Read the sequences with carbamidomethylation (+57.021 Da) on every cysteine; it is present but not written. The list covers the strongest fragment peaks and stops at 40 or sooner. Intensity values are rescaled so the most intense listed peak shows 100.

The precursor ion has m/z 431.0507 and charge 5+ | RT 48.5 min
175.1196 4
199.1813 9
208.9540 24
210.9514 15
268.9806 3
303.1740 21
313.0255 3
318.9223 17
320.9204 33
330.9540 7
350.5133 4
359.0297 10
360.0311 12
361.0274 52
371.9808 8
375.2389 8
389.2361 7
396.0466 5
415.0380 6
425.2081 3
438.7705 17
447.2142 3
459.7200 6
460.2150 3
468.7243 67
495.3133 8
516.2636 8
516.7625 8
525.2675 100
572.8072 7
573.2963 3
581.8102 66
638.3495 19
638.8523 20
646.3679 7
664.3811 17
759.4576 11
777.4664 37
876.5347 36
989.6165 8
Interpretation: VLHVGGTIVLLLSEDHHRR
Estimated confidence: high
Chemical formula: C95H159N31O26; Precursor mass error: +4.6 ppm; Share of listed intensity explained: 69%; Source protein: U6 snRNA (guanine-N(2))-methyltransferase THUMPD2 (THUMPD2, Q9BTF0); Position in protein: 397-415; Taxon: Homo sapiens; Observed mass: 2150.217 Da; Order taken from the database: V1-T7, E14-D15, H16-R18
Peak assignments:
m/z 175.1196: y(1) +R
m/z 303.1740: y(4)++ +HHR
m/z 425.2081: y(6)++ +ED
m/z 468.7243: y(7)++ +S
m/z 525.2675: y(8)++ +L
m/z 350.5133: y(8)+++
m/z 581.8102: y(9)++ +L
m/z 638.3495: y(10)++ +L
m/z 664.3811: b(7)
m/z 777.4664: b(8) +I
m/z 389.2361: b(8)++
m/z 876.5347: b(9) +V
m/z 438.7705: b(9)++
m/z 989.6165: b(10) +L
m/z 495.3133: b(10)++
m/z 459.7200: y(7)-H2O++
m/z 460.2150: y(7)-NH3++
m/z 516.2636: y(8)-H2O++
m/z 572.8072: y(9)-H2O++
m/z 573.2963: y(9)-NH3++
m/z 646.3679: b(7)-H2O
m/z 759.4576: b(8)-H2O
m/z 516.7625: y(8)-H2O++ isotope
m/z 638.8523: y(10)++ isotope

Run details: Organism: Homo sapiens. Proteolysis: trypsin. Fragmentation: HCD.